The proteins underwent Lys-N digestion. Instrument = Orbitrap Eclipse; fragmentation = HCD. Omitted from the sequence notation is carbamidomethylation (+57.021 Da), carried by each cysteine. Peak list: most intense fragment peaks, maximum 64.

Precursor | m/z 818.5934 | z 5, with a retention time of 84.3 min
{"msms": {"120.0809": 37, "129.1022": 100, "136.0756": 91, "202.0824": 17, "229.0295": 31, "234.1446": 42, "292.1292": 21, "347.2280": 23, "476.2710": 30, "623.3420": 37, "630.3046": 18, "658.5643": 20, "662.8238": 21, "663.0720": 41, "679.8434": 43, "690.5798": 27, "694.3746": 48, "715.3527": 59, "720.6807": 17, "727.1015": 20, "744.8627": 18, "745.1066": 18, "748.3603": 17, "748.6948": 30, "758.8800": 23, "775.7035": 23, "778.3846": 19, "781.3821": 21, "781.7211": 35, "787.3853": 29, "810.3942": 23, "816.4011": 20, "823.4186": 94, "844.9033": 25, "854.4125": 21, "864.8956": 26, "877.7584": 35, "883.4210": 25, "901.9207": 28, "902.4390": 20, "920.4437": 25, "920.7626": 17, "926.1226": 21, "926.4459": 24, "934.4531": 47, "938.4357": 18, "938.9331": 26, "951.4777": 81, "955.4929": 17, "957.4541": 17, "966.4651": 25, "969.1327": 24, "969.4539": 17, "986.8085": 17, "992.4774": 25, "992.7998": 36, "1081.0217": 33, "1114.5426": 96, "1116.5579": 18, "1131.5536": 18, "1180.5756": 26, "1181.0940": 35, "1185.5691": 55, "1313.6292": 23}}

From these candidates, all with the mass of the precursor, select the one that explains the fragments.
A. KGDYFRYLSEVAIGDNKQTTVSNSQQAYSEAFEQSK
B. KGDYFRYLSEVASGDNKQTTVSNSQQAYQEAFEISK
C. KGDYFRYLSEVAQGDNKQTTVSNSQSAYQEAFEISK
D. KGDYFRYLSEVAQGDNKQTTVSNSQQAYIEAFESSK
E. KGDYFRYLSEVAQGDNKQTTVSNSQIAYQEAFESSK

B: KGDYFRYLSEVASGDNKQTTVSNSQQAYQEAFEISK.

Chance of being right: 99%
Interpreted peaks: 120.0809: immonium F; 129.1022: y_1-H2O; 136.0756: immonium Y; 202.0824: int SN; 234.1446: y_2; 292.1292: int YQ; 347.2280: y_3; 476.2710: y_4; 623.3420: y_5; 630.3046: b_10++; 679.8434: b_11++; 694.3746: y_6; 715.3527: b_12++; 720.6807: b_19+++; 758.8800: b_13++; 778.3846: b_14-H2O++; 787.3853: b_14++; 816.4011: b_22+++; 823.4186: y_7; 844.9033: b_15++; 854.4125: b_23+++; 883.4210: b_24+++; 901.9207: b_16++; 926.1226: b_25+++; 934.4531: y_8-NH3; 951.4777: y_8; 957.4541: b_17-NH3++; 992.4774: b_27+++; 1114.5426: y_9; 1180.5756: b_21++; 1185.5691: y_10; 1313.6292: y_11